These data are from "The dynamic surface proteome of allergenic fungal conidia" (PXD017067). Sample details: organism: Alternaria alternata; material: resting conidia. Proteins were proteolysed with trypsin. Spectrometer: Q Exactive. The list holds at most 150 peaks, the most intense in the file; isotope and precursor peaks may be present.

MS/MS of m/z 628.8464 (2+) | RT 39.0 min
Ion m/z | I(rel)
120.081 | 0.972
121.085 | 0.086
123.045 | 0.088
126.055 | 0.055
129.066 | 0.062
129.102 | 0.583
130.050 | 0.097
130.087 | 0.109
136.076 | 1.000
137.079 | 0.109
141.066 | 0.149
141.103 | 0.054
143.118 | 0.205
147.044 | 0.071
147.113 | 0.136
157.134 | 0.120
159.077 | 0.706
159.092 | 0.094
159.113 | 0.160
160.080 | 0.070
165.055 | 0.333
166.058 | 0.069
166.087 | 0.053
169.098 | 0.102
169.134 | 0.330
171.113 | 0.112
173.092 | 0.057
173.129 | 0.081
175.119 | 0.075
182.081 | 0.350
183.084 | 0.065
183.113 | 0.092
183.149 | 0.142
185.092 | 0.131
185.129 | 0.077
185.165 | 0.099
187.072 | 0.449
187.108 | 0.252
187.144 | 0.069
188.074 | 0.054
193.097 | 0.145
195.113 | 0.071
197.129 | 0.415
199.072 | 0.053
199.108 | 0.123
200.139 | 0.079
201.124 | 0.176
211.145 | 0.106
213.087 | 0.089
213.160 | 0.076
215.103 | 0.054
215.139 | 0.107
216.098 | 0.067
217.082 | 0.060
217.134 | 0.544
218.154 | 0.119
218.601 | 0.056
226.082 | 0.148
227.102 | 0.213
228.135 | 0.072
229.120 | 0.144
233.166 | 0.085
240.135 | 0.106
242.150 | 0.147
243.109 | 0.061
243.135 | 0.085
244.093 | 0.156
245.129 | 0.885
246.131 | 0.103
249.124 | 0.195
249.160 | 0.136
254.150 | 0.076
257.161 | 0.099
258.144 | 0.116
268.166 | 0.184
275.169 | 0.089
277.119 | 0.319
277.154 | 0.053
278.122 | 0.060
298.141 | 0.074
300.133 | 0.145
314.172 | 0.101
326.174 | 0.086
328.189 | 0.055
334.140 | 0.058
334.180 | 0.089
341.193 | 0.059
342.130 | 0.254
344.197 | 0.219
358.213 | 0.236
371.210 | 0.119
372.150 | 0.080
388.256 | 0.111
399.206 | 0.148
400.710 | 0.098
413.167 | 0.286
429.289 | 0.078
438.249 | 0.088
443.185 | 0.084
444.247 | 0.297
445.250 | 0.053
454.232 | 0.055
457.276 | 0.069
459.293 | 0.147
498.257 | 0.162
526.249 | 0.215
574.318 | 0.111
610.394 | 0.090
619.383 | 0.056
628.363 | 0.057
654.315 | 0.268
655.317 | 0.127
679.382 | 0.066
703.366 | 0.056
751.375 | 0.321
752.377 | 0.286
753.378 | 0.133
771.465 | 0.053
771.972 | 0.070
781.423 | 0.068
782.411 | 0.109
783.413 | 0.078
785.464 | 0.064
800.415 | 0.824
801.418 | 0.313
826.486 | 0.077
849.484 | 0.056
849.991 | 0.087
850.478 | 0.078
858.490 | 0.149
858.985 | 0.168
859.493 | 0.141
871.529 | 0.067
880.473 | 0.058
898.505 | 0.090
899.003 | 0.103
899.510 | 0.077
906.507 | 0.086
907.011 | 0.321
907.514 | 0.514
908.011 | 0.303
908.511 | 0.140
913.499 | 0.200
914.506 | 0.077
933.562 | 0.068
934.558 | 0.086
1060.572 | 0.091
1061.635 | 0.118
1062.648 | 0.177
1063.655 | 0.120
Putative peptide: VPFLPEDALQK [0.99]
PTMs: none; Theoretical neutral mass: 1255.6812 Da; From protein: D-lactate dehydratase (AA0117_g10243, A0A177DJG2); Specificity: one end was not made by the enzyme
Explained peaks:
| m/z | ion |
|---|---|
| 147.113 | y1+ |
| 275.169 | y2+ |
| 388.256 | y3+ |
| 459.293 | y4+ |
| 574.318 | y5+ |
| 703.366 | y6+ |
| 800.415 | y7+ |
| 400.710 | y7++ |
| 913.499 | y8+ |
| 1060.572 | y9+ |
| 197.129 | b2+ |
| 344.197 | b3+ |
| 457.276 | b4+ |
| 129.102 | y1-H2O+ |
| 130.087 | y1-NH3+ |
| 257.161 | y2-H2O+ |
| 258.144 | y2-NH3+ |
| 782.411 | y7-H2O+ |
| 169.134 | a2+ |
| 429.289 | a4+ |
| 342.130 | int. PED |
| 358.213 | int. PFL |
| 413.167 | int. PEDA |
| 526.249 | int. PEDAL |
| 654.315 | int. PEDALQ |
| 120.081 | F immonium |
| 121.085 | F immonium iso1 |
| 655.317 | int. PEDALQ iso1 |
| 783.413 | y7-H2O+ iso1 |
| 801.418 | y7+ iso1 |
| 914.506 | y8+ iso1 |